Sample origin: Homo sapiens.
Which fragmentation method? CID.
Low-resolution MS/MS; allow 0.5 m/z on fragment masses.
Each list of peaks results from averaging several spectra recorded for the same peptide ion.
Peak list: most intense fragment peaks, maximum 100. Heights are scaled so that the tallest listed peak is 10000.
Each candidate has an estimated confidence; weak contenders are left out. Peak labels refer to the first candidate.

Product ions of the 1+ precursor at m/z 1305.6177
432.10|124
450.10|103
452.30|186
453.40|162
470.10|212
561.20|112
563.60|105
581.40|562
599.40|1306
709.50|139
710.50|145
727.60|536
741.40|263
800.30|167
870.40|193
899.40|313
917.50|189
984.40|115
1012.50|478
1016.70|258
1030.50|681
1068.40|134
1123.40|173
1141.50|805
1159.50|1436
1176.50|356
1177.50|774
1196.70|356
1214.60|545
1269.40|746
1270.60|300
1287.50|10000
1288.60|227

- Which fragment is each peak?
  599.40 = y5, 899.40 = b7-H2O, 1012.50 = b8-H2O, 1030.50 = b8, 1141.50 = b9-H2O, 1159.50 = b9, 1287.50 = p-H2O

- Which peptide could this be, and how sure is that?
  EC[Carbamidomethyl]C[Carbamidomethyl]EKPLLEK - 99%

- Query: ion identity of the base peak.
  The signal at m/z 1287.50 is annotated p-H2O: the whole peptide after loss of water.

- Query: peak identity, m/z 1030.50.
  m/z 1030.50 = b8; the first 8 residues (ECCEKPLL), charge 1+.

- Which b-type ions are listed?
  b8 and b9.